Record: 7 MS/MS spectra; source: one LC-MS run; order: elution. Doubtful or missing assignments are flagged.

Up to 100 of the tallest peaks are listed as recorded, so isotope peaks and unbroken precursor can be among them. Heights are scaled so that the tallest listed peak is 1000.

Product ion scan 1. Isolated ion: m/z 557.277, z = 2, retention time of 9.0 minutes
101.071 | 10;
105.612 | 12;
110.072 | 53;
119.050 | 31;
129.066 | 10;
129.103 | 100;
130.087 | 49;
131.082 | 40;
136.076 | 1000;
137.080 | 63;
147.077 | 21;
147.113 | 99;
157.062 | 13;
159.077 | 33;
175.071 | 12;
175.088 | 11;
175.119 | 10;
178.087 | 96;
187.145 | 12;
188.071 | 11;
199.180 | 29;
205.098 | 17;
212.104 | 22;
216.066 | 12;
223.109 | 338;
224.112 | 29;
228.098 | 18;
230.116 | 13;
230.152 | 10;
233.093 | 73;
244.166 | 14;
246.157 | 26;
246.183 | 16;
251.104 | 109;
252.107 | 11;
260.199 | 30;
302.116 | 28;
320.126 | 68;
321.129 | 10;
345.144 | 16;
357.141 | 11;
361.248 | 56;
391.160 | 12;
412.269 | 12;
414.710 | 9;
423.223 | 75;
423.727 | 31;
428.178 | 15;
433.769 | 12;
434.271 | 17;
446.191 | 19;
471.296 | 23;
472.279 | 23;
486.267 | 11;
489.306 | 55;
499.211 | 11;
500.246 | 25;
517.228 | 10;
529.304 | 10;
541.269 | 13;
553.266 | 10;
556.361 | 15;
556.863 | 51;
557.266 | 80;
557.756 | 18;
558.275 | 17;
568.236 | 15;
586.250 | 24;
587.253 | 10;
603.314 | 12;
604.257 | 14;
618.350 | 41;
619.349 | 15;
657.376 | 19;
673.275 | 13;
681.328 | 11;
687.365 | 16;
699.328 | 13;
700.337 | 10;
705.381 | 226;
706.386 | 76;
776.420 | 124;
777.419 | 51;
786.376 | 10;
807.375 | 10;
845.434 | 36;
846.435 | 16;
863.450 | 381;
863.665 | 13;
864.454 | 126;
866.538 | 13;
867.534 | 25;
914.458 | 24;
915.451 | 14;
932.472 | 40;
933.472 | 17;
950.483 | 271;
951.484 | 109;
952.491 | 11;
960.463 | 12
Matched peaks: {"147.11": "y1", "260.20": "y2", "361.25": "y3", "489.31": "y4", "618.35": "y5", "705.38": "y6", "776.42": "y7", "863.45": "y8", "950.48": "y9", "251.10": "b2", "129.10": "y1-H2O", "130.09": "y1-NH3", "471.30": "y4-H2O", "472.28": "y4-NH3", "687.37": "y6-H2O", "845.43": "y8-H2O", "423.22": "y8-H2O++", "932.47": "y9-H2O", "233.09": "b2-H2O", "320.13": "b3-H2O", "391.16": "b4-H2O", "223.11": "a2", "131.08": "SA-CO internal", "147.08": "SS-CO internal", "157.06": "SS-H2O internal", "159.08": "SA internal", "175.07": "SS internal", "212.10": "QT-H2O internal", "230.12": "QT internal", "345.14": "SEQ internal", "446.19": "SEQT internal", "101.07": "imm Q", "136.08": "imm Y", "137.08": "imm Y iso1", "224.11": "a2 iso1", "252.11": "b2 iso1", "321.13": "b3-H2O iso1", "423.73": "y8-H2O++ iso1", "619.35": "y5 iso1", "706.39": "y6 iso1", "777.42": "y7 iso1", "846.44": "y8-H2O iso1", "864.45": "y8 iso1", "933.47": "y9-H2O iso1", "951.48": "y9 iso1", "952.49": "y9 iso2"}
Proposed sequence: YSSASEQTLK 99%
PTMs: none | Intensity explained: 80% | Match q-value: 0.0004 | From protein: Citrate synthase, mitochondrial (CIT1, P00890) | Observed mass: 1112.539 Da

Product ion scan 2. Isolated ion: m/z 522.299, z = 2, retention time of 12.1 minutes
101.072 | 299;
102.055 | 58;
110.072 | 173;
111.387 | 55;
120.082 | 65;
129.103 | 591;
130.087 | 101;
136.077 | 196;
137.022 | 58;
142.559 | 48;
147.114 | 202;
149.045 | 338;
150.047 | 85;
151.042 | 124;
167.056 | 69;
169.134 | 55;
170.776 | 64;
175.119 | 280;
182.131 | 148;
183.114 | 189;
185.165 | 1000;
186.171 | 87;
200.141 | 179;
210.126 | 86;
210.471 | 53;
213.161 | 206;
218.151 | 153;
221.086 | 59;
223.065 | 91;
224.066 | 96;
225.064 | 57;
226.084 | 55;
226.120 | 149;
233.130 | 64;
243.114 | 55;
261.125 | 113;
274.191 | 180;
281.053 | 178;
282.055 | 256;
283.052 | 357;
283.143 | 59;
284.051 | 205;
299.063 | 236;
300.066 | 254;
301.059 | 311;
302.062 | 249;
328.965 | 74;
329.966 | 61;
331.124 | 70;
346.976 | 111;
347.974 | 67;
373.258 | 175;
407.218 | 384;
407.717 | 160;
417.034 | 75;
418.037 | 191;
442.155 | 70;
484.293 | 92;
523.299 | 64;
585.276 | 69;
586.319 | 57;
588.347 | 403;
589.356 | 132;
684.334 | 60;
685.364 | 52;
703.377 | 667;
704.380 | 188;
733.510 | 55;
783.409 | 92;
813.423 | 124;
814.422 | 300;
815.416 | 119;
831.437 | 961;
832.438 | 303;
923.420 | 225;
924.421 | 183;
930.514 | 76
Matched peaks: {"175.12": "y1", "274.19": "y2", "373.26": "y3", "588.35": "y5", "703.38": "y6", "831.44": "y7", "930.51": "y8", "213.16": "b2", "484.29": "y4-NH3", "685.36": "y6-H2O", "813.42": "y7-H2O", "814.42": "y7-NH3", "407.22": "y7-H2O++", "185.17": "a2", "331.12": "QN(deam)S internal", "101.07": "imm Q", "186.17": "a2 iso1", "407.72": "y7-H2O++ iso1", "589.36": "y5 iso1", "704.38": "y6 iso1", "832.44": "y7 iso1"}
Proposed sequence: LVQN(deam)SQVVR 99%
PTMs: deamidation on N4 | Intensity explained: 45% | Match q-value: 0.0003 | From protein: Small ribosomal subunit protein mS46 (RSM28, Q03430) | Observed mass: 1042.583 Da

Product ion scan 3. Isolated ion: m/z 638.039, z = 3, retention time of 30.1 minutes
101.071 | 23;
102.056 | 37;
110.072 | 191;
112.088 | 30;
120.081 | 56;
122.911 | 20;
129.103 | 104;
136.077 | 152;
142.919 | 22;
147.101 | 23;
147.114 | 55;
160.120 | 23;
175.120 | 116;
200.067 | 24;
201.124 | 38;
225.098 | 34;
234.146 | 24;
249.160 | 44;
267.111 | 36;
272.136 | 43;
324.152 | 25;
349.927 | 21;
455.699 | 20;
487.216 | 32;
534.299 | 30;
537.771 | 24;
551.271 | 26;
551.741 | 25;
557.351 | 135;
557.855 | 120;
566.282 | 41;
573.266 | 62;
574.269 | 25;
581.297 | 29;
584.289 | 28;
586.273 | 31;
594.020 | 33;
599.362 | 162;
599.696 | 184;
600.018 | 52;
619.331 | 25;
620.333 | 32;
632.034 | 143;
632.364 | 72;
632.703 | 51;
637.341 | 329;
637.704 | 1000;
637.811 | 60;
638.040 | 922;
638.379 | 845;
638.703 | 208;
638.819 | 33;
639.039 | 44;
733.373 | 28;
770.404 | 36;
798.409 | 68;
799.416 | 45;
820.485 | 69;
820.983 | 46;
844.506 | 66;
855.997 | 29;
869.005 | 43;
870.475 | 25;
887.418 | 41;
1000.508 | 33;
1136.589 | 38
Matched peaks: {"175.12": "y1", "844.51": "y7", "557.35": "y9++", "820.49": "y14++", "599.36": "y15+++", "272.14": "b2", "798.41": "b7", "534.30": "b9++", "869.01": "b15++", "632.03": "prec-NH3+++", "637.70": "prec+++", "101.07": "imm Q", "102.06": "imm E", "112.09": "imm R-NH3", "136.08": "imm Y", "557.86": "y9++ iso1", "599.70": "y15+++ iso1", "632.36": "prec-NH3+++ iso1", "632.70": "prec-NH3+++ iso2", "638.04": "prec+++ iso1", "638.38": "prec+++ iso2", "799.42": "b7 iso1", "820.98": "y14++ iso1"}
Proposed sequence: DRGVLQEIRPAKPLYR at M+1 50%; or none of these 50%
Observed mass: 1911.095 Da (M+1 peak)

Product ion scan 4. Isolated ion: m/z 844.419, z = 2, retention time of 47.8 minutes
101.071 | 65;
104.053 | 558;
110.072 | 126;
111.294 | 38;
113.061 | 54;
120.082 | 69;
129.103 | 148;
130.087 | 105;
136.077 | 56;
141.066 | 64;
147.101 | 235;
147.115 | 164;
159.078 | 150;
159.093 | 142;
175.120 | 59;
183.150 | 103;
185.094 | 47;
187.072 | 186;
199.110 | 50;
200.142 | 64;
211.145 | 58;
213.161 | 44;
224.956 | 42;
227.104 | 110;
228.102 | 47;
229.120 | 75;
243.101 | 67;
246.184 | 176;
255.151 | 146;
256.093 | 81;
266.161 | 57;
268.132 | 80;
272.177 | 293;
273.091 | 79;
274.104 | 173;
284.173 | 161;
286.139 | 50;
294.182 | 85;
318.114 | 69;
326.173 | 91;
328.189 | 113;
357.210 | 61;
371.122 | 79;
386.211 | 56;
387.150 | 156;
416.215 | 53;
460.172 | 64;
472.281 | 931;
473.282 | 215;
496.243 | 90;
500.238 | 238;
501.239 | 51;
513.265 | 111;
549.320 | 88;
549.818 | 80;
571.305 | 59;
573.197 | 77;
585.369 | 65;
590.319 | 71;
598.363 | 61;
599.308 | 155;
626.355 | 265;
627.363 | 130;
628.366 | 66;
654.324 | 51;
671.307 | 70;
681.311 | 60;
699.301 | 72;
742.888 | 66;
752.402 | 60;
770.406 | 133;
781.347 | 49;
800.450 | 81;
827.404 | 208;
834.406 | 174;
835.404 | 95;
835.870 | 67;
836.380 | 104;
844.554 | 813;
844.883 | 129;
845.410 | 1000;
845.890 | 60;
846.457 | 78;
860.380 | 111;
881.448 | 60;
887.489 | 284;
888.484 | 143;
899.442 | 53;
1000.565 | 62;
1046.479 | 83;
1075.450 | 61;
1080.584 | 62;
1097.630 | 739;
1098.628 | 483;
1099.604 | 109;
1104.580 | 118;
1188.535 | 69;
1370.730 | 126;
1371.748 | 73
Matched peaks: {"147.12": "y1", "246.18": "y2", "472.28": "y4", "585.37": "y5", "800.45": "y7", "887.49": "y8", "1000.57": "y9", "1097.63": "y10", "549.32": "y10++", "1370.73": "y13", "187.07": "b2", "318.11": "b3", "129.10": "y1-H2O", "130.09": "y1-NH3", "357.21": "y3-H2O", "573.20": "b6-H2O", "159.08": "a2", "256.09": "N(deam)GT-H2O internal", "274.10": "N(deam)GT internal", "326.17": "PEV internal", "416.22": "LSTN internal", "626.36": "PLSTNI internal", "104.05": "imm M", "473.28": "y4 iso1", "549.82": "y10++ iso1", "627.36": "PLSTNI internal iso1", "628.37": "PLSTNI internal iso2", "1098.63": "y10 iso1"}
Proposed sequence: DAMN(deam)GTPLSTNIPEVK 90%
PTMs: deamidation on N4 | Intensity explained: 41% | From protein: Mitochondrial inner membrane i-AAA protease supercomplex subunit MGR1 (MGR1, P25573) | Observed mass: 1686.823 Da

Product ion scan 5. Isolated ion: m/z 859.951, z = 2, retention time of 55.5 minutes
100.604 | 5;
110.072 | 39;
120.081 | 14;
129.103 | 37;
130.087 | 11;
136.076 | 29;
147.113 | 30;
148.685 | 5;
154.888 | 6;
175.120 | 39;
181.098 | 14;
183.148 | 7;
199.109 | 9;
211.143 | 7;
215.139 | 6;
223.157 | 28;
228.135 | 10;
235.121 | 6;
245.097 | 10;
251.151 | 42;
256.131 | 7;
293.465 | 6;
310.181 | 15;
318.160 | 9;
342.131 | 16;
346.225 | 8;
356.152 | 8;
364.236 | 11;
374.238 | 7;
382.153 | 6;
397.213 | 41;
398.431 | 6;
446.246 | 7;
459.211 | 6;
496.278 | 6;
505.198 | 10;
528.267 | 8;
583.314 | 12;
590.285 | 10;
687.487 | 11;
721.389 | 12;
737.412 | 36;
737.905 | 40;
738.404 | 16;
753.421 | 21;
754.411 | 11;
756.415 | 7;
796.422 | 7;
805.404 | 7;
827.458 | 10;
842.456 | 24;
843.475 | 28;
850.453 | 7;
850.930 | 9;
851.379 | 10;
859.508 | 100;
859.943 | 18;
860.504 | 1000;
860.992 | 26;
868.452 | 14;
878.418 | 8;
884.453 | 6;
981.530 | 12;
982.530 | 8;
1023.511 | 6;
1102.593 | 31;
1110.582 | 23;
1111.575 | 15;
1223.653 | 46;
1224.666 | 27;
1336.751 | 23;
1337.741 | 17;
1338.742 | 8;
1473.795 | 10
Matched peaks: {"147.11": "y1", "310.18": "y2", "397.21": "y3", "496.28": "y4", "583.31": "y5", "753.42": "y7", "868.45": "y8", "981.53": "y9", "1110.58": "y10", "1223.65": "y11", "1336.75": "y12", "1473.80": "y13", "737.41": "y13++", "245.10": "b2", "382.15": "b3", "850.45": "b7", "129.10": "y1-H2O", "130.09": "y1-NH3", "181.10": "b2-CH4SO", "318.16": "b3-CH4SO", "827.46": "prec-CH4SO++", "850.93": "prec-NH3++", "223.16": "HL-CO internal", "235.12": "PH internal", "251.15": "HL internal", "364.24": "HLI internal", "110.07": "imm H", "136.08": "imm Y", "982.53": "y9 iso1", "1224.67": "y11 iso1"}
Proposed sequence: M(ox)PHLIELDGLSVSYK at M+1 99%
PTMs: oxidation on M1 | Intensity explained: 27% | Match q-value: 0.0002 | From protein: Uncharacterized ABC transporter ATP-binding protein YDR061W (YDR061W, Q12298) | Observed mass: 1717.887 Da (M+1 peak)

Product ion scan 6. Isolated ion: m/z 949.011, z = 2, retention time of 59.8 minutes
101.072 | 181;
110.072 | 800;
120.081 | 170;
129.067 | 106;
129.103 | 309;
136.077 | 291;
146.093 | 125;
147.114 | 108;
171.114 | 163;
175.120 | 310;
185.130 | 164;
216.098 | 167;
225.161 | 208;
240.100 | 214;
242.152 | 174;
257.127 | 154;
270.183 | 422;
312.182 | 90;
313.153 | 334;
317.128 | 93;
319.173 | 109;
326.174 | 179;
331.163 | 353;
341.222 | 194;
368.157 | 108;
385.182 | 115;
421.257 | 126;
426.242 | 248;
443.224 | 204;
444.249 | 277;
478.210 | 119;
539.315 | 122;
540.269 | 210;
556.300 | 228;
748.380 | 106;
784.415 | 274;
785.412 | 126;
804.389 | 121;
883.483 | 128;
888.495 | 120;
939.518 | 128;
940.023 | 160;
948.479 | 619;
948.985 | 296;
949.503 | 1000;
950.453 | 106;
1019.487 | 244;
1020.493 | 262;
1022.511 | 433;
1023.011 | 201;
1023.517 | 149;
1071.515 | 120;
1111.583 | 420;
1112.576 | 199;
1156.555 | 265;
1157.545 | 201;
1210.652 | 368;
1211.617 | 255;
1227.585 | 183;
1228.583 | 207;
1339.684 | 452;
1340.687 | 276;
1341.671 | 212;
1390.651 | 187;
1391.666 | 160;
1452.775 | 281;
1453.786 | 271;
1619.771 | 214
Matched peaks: {"175.12": "y1", "312.18": "y2", "443.22": "y3", "556.30": "y4", "784.42": "y6", "883.48": "y7", "1111.58": "y9", "1210.65": "y10", "1339.68": "y11", "1452.78": "y12", "331.16": "b4", "444.25": "b5", "313.15": "b4-H2O", "426.24": "b5-H2O", "539.32": "b6-H2O", "939.52": "prec-H2O++", "110.07": "imm H", "785.41": "y6 iso1", "940.02": "prec-H2O++ iso1", "1340.69": "y11 iso1", "1453.79": "y12 iso1"}
Proposed sequence: SAATILEVNNVEVIMHR at M+1 99%
PTMs: none | Intensity explained: 37% | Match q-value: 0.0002 | From protein: Large ribosomal subunit protein uL3m (MRPL9, P31334) | Observed mass: 1896.007 Da (M+1 peak)

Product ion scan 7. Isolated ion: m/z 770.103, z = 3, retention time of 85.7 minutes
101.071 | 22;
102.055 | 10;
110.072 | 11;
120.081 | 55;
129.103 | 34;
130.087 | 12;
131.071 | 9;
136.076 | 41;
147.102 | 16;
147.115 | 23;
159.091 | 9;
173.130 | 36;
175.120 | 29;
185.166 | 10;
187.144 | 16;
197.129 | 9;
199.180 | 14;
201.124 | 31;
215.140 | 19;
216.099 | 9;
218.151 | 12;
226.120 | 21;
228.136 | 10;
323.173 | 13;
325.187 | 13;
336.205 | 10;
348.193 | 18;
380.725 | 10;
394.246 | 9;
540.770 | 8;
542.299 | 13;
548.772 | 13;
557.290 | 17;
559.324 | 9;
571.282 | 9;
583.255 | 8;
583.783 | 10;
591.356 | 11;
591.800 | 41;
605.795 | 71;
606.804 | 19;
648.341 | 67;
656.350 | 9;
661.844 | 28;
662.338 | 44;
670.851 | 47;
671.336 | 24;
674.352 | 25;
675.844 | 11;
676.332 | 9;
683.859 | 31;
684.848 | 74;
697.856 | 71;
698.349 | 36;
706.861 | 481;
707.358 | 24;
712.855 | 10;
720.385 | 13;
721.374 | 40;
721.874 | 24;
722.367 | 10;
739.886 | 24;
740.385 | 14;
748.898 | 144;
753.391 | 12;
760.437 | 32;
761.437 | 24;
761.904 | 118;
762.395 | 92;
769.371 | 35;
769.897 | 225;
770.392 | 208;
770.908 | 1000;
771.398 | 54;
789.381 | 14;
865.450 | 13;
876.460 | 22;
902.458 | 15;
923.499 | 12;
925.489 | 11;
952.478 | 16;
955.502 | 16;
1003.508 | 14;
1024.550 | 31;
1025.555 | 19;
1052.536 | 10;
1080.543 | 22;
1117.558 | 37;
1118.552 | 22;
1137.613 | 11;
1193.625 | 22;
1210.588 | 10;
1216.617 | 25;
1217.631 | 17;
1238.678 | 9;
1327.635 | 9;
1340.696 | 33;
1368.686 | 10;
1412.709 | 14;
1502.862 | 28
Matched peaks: {"175.12": "y1", "760.44": "y6", "380.73": "y6++", "923.50": "y7", "1024.55": "y8", "1137.61": "y9", "1238.68": "y10", "683.86": "y11++", "215.14": "b2", "197.13": "b2-H2O", "187.14": "a2", "101.07": "imm Q", "120.08": "imm F", "136.08": "imm Y", "761.44": "y6 iso1", "1025.56": "y8 iso1"}
Proposed sequence: LTIGAISGGVAQTITYPFDLLR at M+2 80%; or none of these 20%
Observed mass: 2307.287 Da (M+2 peak)

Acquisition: Sample origin: Saccharomyces cerevisiae. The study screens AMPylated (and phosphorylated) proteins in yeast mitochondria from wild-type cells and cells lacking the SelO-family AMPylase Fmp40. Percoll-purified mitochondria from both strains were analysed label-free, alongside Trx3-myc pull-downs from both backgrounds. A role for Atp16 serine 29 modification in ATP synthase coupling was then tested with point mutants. Sample details: material: mitochondria; genotype: fmp40 deletion; method: Orbitrap Exploris 480, DDA positive mode. The digestion used trypsin. The method of fragmentation was HCD.